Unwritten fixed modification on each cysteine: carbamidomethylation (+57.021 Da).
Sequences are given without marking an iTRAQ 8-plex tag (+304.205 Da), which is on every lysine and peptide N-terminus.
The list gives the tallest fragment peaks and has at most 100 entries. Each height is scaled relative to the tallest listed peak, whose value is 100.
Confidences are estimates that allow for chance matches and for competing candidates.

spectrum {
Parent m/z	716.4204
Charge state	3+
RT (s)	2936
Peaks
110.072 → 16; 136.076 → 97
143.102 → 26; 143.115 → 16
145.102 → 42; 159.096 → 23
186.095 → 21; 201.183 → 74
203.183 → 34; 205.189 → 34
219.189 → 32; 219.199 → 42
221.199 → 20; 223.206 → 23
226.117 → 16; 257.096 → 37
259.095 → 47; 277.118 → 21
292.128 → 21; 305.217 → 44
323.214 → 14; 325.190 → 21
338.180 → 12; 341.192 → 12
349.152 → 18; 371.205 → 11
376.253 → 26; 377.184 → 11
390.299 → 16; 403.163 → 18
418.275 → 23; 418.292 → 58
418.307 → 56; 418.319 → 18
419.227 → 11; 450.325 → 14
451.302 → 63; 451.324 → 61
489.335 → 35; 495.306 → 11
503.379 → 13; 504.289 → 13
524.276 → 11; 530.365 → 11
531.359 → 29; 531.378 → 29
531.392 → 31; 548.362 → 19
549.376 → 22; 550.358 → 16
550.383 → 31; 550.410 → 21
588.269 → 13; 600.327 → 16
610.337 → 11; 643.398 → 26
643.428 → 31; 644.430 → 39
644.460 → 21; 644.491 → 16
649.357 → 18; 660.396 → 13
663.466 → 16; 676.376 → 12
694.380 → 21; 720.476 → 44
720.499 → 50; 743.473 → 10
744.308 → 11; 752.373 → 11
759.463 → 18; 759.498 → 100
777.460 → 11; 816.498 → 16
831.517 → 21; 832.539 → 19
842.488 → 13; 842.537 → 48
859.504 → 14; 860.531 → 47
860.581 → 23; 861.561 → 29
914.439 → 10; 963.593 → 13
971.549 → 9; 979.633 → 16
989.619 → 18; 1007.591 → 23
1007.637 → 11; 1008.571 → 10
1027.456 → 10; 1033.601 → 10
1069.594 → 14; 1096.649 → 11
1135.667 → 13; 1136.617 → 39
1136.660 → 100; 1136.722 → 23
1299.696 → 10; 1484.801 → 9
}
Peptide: LLLDTFEYQGLVK
Certainty: very strong
Calculated mass: 2146.2499 Da; Share of listed intensity explained: 30%; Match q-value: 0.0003; Stretches of unproven order: none
Matched peaks: 136.076 imm Y, 390.299 a1, 418.292 b1, 451.324 y1, 503.379 a2, 531.378 b2, 550.383 y2, 644.460 b3, 663.466 y3, 720.499 y4, 759.498 b4, 831.517 y5-17, 832.539 a5, 842.537 b5-18, 860.531 b5, 1007.591 b6, 1136.660 b7, 1299.696 b8, 1484.801 b10

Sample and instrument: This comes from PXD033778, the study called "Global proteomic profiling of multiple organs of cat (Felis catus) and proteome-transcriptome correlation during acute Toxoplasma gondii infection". The analysed material came from Felis catus. Recorded for this sample: time: 7 days post-infection. Proteins were cut into peptides with trypsin. Data acquired on TripleTOF 5600.